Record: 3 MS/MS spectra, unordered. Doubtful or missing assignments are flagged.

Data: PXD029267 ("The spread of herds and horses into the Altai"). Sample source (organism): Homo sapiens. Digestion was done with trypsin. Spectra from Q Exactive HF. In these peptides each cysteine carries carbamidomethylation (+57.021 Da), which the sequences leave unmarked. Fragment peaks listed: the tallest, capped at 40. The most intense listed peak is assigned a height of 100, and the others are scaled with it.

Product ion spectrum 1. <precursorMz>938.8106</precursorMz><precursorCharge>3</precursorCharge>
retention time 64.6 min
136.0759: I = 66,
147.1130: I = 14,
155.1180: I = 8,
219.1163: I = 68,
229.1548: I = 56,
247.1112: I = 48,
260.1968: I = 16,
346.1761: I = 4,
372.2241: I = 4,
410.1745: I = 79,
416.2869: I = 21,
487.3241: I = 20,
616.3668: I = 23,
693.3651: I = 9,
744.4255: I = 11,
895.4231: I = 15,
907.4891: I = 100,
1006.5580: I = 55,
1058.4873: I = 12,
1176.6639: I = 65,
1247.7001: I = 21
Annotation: 147.1130 (y1), 260.1968 (y2), 416.2869 (y4), 487.3241 (y5), 616.3668 (y6), 744.4255 (y7), 907.4891 (y8), 1006.5580 (y9), 1176.6639 (y11), 1247.7001 (y12), 247.1112 (b2), 410.1745 (b3), 693.3651 (b6), 895.4231 (b8), 1058.4873 (b9), 346.1761 (b3-CH4SO), 219.1163 (a2), 136.0759 (Imm-Y)
Possible sequences:
1) M[Oxidation]VYLGLSDYFFNTAGLVYQEAGVLK [confident, 99%]
Protein's organism: Homo sapiens

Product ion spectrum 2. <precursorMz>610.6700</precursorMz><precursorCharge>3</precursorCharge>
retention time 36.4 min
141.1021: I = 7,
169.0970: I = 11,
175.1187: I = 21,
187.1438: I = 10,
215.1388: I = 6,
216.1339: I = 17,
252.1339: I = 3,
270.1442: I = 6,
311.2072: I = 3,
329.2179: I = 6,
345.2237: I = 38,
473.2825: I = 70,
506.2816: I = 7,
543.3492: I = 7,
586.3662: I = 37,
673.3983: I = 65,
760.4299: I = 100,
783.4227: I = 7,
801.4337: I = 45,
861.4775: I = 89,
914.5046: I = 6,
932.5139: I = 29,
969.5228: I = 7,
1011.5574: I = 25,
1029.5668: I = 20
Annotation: 175.1187 (y1), 345.2237 (y3), 586.3662 (y5), 673.3983 (y6), 1029.5668 (y9), 801.4337 (b7), 914.5046 (b8), 1011.5574 (y9-H2O), 506.2816 (y9-H2O²⁺), 783.4227 (b7-H2O)
Possible sequences:
1) MAELLRSLQDSQLVAR [likely, 80%]

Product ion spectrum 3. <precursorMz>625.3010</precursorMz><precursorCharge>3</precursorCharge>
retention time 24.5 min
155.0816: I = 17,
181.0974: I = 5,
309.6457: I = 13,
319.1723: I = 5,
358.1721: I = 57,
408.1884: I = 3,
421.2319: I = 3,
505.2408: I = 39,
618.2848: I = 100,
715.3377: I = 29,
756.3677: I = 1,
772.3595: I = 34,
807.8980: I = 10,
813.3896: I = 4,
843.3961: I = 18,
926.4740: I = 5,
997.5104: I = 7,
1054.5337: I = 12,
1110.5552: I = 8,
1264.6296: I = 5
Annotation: -
Possible sequences: no peptide assigned